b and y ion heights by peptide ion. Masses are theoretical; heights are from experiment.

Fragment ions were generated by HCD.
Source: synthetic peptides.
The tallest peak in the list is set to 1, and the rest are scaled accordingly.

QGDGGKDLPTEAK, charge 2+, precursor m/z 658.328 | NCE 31
147.113[0.530] y1
186.087[0.100] b2
218.150[1.000] y2
301.114[0.110] b3
347.193[0.220] y3
448.240[0.110] y4
508.275[0.370] y10++
545.293[0.890] y5
565.788[0.180] y11++
585.275[0.170] b12++
594.299[0.450] y12++
771.363[0.140] b8
773.404[0.510] y7
901.499[0.110] y8
958.520[0.140] y9
1015.542[0.290] y10
1098.506[0.190] b11
1130.569[0.140] y11
1169.543[0.120] b12
1187.590[0.100] y12

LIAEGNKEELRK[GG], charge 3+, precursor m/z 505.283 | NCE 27
227.175[0.100] b2
298.213[0.010] b3
515.786[0.010] y7++
530.341[0.010] y3
544.296[0.080] y8++
608.818[0.070] y9++
644.336[1.000] y10++
659.383[0.020] y4
700.878[0.140] y11++
788.426[0.020] y5

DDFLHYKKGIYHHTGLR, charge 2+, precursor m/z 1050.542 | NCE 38
175.119[0.410] y1
231.061[0.350] b2
288.203[0.050] y2
345.224[0.170] y3
378.130[1.000] b3
446.272[0.270] y4
491.214[0.120] b4
527.283[0.040] y9++
583.331[0.340] y5
591.331[0.090] y10++
628.273[0.660] b5
655.378[0.070] y11++
720.390[0.300] y6
736.910[0.110] y12++
791.336[0.120] b6
805.439[0.190] y13++
883.453[0.380] y7
935.515[0.050] y15++
993.029[0.040] y16++
996.537[0.140] y8
1053.559[0.930] y9
1104.547[0.050] b9
1181.654[0.730] y10
1309.749[0.540] y11
1472.812[0.280] y12

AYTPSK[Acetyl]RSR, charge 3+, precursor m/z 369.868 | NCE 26
175.119[0.020] y1
235.108[0.120] b2
262.151[0.010] y2
336.155[0.020] b3
338.198[0.050] y5++
386.725[0.710] y6++
437.249[1.000] y7++
518.780[0.260] y8++

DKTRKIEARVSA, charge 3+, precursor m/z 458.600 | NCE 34
177.087[0.040] y2
244.129[0.040] b2
315.190[0.030] b5++
345.177[0.010] b3
371.732[0.090] b6++
373.214[0.010] y7++
432.257[0.040] y4
436.253[0.040] b7++
501.278[0.010] b4
503.294[0.200] y5
515.312[0.070] y9++
549.823[0.020] b9++
565.836[1.000] y10++
629.373[0.070] b5
629.883[0.040] y11++
632.336[0.340] y6
642.873[0.020] b11++
742.457[0.010] b6
745.420[0.060] y7
873.515[0.020] y8

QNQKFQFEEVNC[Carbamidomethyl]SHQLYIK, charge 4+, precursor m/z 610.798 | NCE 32
147.113[1.000] y1
243.109[0.220] b2
260.197[0.550] y2
323.669[0.090] b5++
371.167[0.130] b3
388.194[0.050] y9+++
401.235[0.100] y6++
421.217[0.090] y10+++
423.260[0.410] y3
444.751[0.110] y7++
464.231[0.030] y11+++
524.766[0.230] y8++
536.344[0.280] y4
581.787[0.740] y9++
590.275[0.030] b9++
592.930[0.180] b14+++
631.322[0.650] y10++
635.616[0.030] b15+++
646.331[0.280] b5
664.403[0.320] y5
690.675[0.110] y16+++
695.843[0.570] y11++
696.831[0.260] b11++
760.364[0.660] y12++
765.360[0.060] b18+++
771.376[0.080] y18+++
774.389[0.090] b6
801.462[0.340] y6
833.898[0.430] y13++
888.494[0.260] y7
888.892[0.040] b14++
971.462[0.090] y15++
1048.524[0.210] y8
1050.500[0.040] b8
1162.567[0.320] y9
1261.636[0.110] y10

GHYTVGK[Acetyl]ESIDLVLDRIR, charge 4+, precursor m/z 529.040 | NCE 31
175.119[0.120] y1
195.088[0.060] b2
288.203[0.050] y2
358.151[0.120] b3
386.245[0.040] y6++
393.201[0.050] b7++
442.787[0.440] y7++
444.304[0.060] y3
459.199[0.150] b4
500.301[0.500] y8++
556.843[0.200] y9++
558.267[0.150] b5
600.359[1.000] y10++
615.289[0.060] b6
664.880[0.920] y11++
672.415[0.040] y5
749.933[0.040] y12++
778.444[0.150] y13++
785.394[0.110] b7